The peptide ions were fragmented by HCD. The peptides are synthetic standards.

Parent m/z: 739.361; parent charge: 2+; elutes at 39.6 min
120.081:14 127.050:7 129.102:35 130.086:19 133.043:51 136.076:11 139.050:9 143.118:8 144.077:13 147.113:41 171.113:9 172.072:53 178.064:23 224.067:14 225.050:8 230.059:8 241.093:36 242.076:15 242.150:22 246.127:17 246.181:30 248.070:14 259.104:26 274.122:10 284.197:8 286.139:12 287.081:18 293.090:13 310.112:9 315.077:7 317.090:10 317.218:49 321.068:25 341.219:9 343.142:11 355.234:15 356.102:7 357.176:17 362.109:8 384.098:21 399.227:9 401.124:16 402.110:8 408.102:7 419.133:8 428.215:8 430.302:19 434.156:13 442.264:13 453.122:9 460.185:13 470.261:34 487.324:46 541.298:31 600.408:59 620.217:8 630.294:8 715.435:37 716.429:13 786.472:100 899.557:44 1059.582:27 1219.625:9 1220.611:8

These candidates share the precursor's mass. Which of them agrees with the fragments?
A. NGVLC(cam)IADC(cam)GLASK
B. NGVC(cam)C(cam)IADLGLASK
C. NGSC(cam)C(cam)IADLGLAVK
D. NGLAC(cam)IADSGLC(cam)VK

C, sequence NGSC(cam)C(cam)IADLGLAVK. Count the b and y ions that match: 2 for A, 2 for B, 14 for C and 3 for D.

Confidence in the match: confident, 99%
Peaks accounted for: 129.10 = y1-H2O; 130.09 = y1-NH3; 133.04 = C(cam) immonium; 143.12 = internal LG-CO; 144.08 = a2; 147.11 = y1; 171.11 = internal LG; 172.07 = b2; 230.06 = internal SC(cam)-H2O; 241.09 = b3-H2O; 242.08 = b3-NH3; 242.15 = internal GLA; 246.13 = internal C(cam)I-CO; 246.18 = y2; 248.07 = internal SC(cam); 259.10 = b3; 274.12 = internal C(cam)I; 284.20 = internal LGL; 286.14 = internal DLG; 317.22 = y3; 321.07 = internal C(cam)C(cam); 341.22 = internal GLAV; 355.23 = internal LGLA; 357.18 = internal ADLG; 399.23 = internal DLGL; 401.12 = b4-H2O; 402.11 = b4-NH3; 408.10 = internal SC(cam)C(cam); 419.13 = b4; 430.30 = y4; 434.16 = internal C(cam)C(cam)I; 460.19 = internal C(cam)IAD; 487.32 = y5; 600.41 = y6; 715.44 = y7; 786.47 = y8; 899.56 = y9; 1059.58 = y10; 1219.63 = y11